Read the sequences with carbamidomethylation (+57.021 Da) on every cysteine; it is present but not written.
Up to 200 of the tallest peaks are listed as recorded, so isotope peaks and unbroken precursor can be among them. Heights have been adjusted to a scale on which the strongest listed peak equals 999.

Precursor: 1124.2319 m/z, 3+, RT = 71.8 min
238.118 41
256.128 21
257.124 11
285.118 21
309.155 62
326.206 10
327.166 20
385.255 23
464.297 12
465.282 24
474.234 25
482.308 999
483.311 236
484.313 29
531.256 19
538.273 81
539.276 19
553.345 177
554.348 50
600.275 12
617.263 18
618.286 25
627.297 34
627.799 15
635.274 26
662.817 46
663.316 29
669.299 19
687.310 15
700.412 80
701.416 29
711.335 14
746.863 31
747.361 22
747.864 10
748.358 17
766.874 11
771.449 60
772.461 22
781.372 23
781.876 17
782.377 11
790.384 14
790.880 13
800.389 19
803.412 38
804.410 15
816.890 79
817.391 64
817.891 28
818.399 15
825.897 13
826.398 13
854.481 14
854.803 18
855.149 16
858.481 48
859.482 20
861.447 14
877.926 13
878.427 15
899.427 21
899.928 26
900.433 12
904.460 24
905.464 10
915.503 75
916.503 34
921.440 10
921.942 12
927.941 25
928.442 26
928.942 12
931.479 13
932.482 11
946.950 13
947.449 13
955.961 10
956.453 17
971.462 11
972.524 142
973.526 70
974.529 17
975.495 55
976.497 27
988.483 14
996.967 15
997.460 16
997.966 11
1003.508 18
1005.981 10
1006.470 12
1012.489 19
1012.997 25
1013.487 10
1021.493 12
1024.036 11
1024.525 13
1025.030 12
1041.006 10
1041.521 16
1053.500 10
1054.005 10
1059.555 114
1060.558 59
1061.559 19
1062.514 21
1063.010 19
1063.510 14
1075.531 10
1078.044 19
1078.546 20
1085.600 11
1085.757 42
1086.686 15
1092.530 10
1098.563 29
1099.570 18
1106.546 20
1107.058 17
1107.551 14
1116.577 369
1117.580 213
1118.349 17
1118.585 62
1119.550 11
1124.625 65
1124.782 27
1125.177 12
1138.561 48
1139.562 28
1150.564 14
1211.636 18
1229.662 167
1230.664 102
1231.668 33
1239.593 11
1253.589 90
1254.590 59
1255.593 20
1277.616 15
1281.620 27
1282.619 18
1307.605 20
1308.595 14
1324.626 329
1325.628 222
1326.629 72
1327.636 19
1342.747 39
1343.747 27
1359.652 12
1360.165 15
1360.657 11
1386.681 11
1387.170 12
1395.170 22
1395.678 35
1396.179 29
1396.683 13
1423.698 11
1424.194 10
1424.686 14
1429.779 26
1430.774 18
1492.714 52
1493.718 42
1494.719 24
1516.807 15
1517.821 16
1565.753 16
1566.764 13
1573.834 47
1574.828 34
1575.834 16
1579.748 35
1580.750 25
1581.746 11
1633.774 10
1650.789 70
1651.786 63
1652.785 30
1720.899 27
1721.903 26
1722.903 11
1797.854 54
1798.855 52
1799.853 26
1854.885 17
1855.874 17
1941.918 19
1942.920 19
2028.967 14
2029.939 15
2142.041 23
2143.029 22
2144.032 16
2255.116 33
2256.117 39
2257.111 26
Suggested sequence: [Carbamyl]-GPSPRPPATAYDAPASAFGSSLLGSGGSAFAPPLR
Certainty: very high
Lower-ranked matches: none
Chemical formula: C150H228N42O47
Theoretical neutral mass: 3369.6742 Da
Explained intensity: 83%
Bond coverage: 27 of 34
Source protein: RelA-associated inhibitor (PPP1R13L, Q8WUF5)
Residues: 201-235
Species: Homo sapiens
Neutral mass: 3369.674 Da
Identified fragments:
238.118,int PAS-H2O
256.128,int PAS
257.124,a3
285.118,b3
327.166,int APAS
385.255,y3
464.297,y4-H2O
465.282,y4-NH3
474.234,int PASAF
482.308,y4
483.311,y4 13C
484.313,y4 13C2
531.256,int PASAFG
538.273,b5
539.276,b5 13C
553.345,y5
554.348,y5 13C
627.297,b12²⁺
627.799,b12²⁺ 13C
662.817,b13²⁺
663.316,b13²⁺ 13C
700.412,y6
701.416,y6 13C
711.335,b14²⁺
746.863,b15²⁺
747.361,b15²⁺ 13C
747.864,b15²⁺ 13C2
771.449,y7
781.372,b16-H2O²⁺
781.876,b16-H2O²⁺ 13C
782.377,b16-H2O²⁺ 13C2
790.384,b16²⁺
790.880,b16²⁺ 13C
803.412,b8
804.410,b8 13C
816.890,b17-H2O²⁺
817.391,b17-H2O²⁺ 13C
817.891,b17-H2O²⁺ 13C2
818.399,b17-H2O²⁺ 13C3
825.897,b17²⁺
826.398,b17²⁺ 13C
858.481,y8
859.482,y8 13C
899.427,b18²⁺
899.928,b18²⁺ 13C
900.433,b18²⁺ 13C2
904.460,b9
905.464,b9 13C
915.503,y9
916.503,y9 13C
927.941,b19²⁺
928.442,b19²⁺ 13C
928.942,b19²⁺ 13C2
931.479,y20-NH3²⁺
971.462,b20²⁺
972.524,y10
973.526,y10 13C
974.529,y10 13C2
975.495,b10
976.497,b10 13C
1024.036,y22²⁺
1059.555,y11
1060.558,y11 13C
1061.559,y11 13C2
1062.514,b22-H2O²⁺
1063.010,b22-H2O²⁺ 13C
1063.510,b22-H2O²⁺ 13C2
1098.563,y12-H2O
1099.570,y12-H2O 13C
1116.577,y12
1117.580,y12 13C
1118.585,y12 13C2
1119.550,b23-NH3²⁺
1138.561,b11
1139.562,b11 13C
1229.662,y13
1230.664,y13 13C
1231.668,y13 13C2
1253.589,b12
1254.590,b12 13C
1255.593,b12 13C2
1307.605,b13-NH3
1324.626,b13
1325.628,b13 13C
1326.629,b13 13C2
1327.636,b13 13C3
1342.747,y14
1343.747,y14 13C
1429.779,y15
1430.774,y15 13C
1492.714,b15
1493.718,b15 13C
1494.719,b15 13C2
1516.807,y16
1517.821,y16 13C
1573.834,y17
1574.828,y17 13C
1575.834,y17 13C2
1579.748,b16
1580.750,b16 13C
1581.746,b16 13C2
1650.789,b17
1651.786,b17 13C
1652.785,b17 13C2
1720.899,y18
1721.903,y18 13C
1722.903,y18 13C2
1797.854,b18
1798.855,b18 13C
1799.853,b18 13C2
1854.885,b19
1855.874,b19 13C
1941.918,b20
1942.920,b20 13C
2142.041,b22
2143.029,b22 13C
2144.032,b22 13C2
2255.116,b23
2256.117,b23 13C
2257.111,b23 13C2

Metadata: Sample source (organism): Homo sapiens. Conditions of this sample: strain: BT-474; material: cultured breast cancer cells; extract: full proteome, hydrophilic strong anion exchange fractionation; fraction: 1. The proteins had been digested by trypsin. MS2 fragmentation method: HCD.